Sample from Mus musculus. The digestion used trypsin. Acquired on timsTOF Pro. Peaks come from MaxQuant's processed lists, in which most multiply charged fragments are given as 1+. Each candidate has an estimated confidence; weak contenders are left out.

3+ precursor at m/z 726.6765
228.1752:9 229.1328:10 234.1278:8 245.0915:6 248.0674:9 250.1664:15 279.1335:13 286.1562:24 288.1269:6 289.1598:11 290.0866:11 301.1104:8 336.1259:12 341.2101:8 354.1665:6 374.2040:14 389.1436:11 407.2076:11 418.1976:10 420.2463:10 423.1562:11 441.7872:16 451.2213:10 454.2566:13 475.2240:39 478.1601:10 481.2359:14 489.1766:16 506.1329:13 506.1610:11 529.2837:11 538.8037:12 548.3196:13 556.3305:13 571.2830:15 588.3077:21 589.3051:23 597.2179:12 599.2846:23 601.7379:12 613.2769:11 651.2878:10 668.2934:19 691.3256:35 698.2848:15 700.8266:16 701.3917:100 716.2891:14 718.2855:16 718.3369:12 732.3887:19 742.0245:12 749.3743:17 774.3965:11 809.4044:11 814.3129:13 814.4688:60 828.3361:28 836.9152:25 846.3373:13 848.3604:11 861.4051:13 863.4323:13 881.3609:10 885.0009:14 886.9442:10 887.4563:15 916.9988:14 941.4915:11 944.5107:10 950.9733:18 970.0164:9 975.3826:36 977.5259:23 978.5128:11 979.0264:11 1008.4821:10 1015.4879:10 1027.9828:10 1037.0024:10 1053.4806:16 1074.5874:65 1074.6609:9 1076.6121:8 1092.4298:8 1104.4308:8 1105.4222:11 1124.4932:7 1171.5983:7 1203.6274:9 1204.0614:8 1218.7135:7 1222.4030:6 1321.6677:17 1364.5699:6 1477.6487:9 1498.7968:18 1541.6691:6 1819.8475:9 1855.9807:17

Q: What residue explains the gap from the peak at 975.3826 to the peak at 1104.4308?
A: The distance between the peaks is 129.0482, which fits the residue mass of glutamate (E), 129.0426.

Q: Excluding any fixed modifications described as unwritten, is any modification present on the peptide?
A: Yes. What should be reported: carbamidomethylation on C1 and carbamidomethylation on C7.

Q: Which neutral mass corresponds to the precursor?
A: The value is 2177.008 Da, the product of (m/z − 1.00728) and 3.

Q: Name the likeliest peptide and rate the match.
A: C[Carbamidomethyl]IDPISC[Carbamidomethyl]EEPYLLIGENR [99%]

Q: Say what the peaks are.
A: y2 +NR = 289.1598 | y3 +E = 418.1976 | y4 +G = 475.2240 | y5 +I = 588.3077 | y6 +L = 701.3917 | y7 +L = 814.4688 | y8 +Y = 977.5259 | y9 +P = 1074.5874 | y10 +E = 1203.6274 | b3 +C[Carbamidomethyl]ID = 389.1436 | b5 +PI = 599.2846 | b7 +SC[Carbamidomethyl] = 846.3373 | b8 +E = 975.3826 | b9 +E = 1104.4308 | b11 +PY = 1364.5699 | b12 +L = 1477.6487 | y5-NH3 = 571.2830 | y9-NH3²⁺ = 529.2837 | y15-NH3²⁺ = 886.9442 | b6-H2O = 668.2934 | b7-H2O = 828.3361 | GEN internal = 301.1104 | PYL internal = 374.2040 | PISC[Carbamidomethyl]EE internal = 716.2891

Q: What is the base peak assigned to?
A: Ion: y6. m/z: 701.3917. Corresponds to the last 6 residues (LIGENR), charge 1+.